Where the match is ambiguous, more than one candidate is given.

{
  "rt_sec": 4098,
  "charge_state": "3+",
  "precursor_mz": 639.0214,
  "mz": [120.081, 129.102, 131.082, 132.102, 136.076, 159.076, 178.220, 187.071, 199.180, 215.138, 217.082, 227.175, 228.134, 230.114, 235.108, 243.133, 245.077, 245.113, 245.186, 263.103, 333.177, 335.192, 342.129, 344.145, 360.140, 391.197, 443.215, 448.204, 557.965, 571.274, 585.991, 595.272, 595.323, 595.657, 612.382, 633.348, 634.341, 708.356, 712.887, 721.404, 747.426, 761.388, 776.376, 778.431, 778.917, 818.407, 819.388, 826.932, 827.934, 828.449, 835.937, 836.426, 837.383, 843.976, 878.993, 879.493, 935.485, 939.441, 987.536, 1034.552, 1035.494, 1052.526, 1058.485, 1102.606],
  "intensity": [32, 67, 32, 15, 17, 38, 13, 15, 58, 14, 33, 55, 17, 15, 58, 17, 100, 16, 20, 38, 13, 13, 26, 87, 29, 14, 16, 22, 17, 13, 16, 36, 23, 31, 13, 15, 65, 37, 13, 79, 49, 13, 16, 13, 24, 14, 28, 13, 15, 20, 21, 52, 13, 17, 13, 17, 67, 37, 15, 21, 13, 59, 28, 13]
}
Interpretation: SAASKQNKLEQVEKELL
Chance of being right: 90%
Other candidates: nothing close
Molecular formula: C82H143N23O29; Explained intensity: 18%; Bonds covered: 5 of 16; Neutral mass: 1914.042 Da; Order taken from the database: S1-A2, S4-L9, E10-E15
Matched peaks: a2 = 131.082 | y1 = 132.102 | b2 = 159.076 | y2-18 = 227.175 | b3 = 230.114 | y2 = 245.186 | precursor-17^3 = 633.348 | b12-17^2 = 634.341 | b15-18^2 = 826.932 | b15^2 = 835.937 | y15^2 = 878.993 | y15^2 iso1 = 879.493 | y8 = 987.536
Probable second peptide in the scan: DEVVQIFDKEG/2 at m/z 639.81, with b2 = 245.077 | y3 = 333.177 | b3 = 344.145 | b4 = 443.215 | y4 = 448.204 | b5 = 571.274 | y5 = 595.272 | y6 = 708.356 | y8 = 935.485 | y9 = 1034.552

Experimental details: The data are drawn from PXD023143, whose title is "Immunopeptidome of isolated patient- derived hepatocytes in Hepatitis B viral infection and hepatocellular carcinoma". Material from Homo sapiens was analysed. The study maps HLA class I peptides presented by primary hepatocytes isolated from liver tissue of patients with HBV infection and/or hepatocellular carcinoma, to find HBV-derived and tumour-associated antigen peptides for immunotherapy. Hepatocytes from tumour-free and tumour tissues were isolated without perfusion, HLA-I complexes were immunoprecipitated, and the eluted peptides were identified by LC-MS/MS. Experimental condition: extract: HLA-I bound peptides (immunoprecipitation). Note that the peptides were measured with no protease digestion. Fragmentation by HCD; spectra measured on Orbitrap Fusion Lumos.